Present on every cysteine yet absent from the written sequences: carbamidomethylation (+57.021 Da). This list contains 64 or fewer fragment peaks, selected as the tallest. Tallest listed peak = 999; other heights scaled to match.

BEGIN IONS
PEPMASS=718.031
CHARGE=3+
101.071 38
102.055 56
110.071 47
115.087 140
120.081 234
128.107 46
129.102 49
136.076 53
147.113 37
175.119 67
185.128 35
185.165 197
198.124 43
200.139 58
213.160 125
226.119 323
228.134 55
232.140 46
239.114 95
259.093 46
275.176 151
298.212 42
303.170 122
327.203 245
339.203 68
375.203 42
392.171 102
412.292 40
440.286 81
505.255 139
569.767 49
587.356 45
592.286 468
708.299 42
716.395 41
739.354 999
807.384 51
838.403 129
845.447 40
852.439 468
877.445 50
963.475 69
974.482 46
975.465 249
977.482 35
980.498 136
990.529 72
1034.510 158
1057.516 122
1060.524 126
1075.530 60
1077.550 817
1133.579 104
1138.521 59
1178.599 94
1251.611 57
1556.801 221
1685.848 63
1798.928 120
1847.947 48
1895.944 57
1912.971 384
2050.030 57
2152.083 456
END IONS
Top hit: IVNLFEEETPQIFSLCGR (0.99)
Modified residues: only the fixed ones
Formula: C96H150N24O30S
Monoisotopic mass: 2151.0670 Da
Intensity explained: 68%
Bonds covered: 16 of 17
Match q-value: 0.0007
Neutral mass: 2151.071 Da
Order not shown by the fragments: I1-V2
Explained peaks:
- y6, 739.354
- y9, 1077.550
- y5, 592.286
- y7, 852.439
- precursor, 2152.083
- internal-PQ, 226.119
- b3, 327.203
- immonium F, 120.081
- a2, 185.165
- y4, 505.255
- y8, 980.498
- y9-NH3, 1060.524
- b2, 213.160
- b9-H2O, 1057.516
- y3, 392.171
- y10, 1178.599
- b4, 440.286
- y8-NH3, 963.475
- internal-PQI, 339.203
- y1, 175.119
- b9, 1075.530
- internal-NL-CO, 200.139
- immonium E, 102.055
- internal-NL, 228.134
- b8, 974.482
- internal-EE, 259.093
- y2, 232.140
- b5, 587.356
- internal-PQ-CO, 198.124
- internal-NLF, 375.203
- b6, 716.395
- a4, 412.292
- b7, 845.447
- immonium Q, 101.071

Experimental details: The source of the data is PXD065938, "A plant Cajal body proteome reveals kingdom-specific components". Source species: Nicotiana benthamiana. Sample conditions: material: leaf nuclear fractions and isolated Cajal bodies; extract: fluorescence-activated sorted nuclei and particles, crosslink reversed; method: label-free, Orbitrap Exploris 480, top20 HCD; pooled peak list. Proteins were subjected to digestion with trypsin. Peaks come from MaxQuant's processed lists, in which most multiply charged fragments are given as 1+.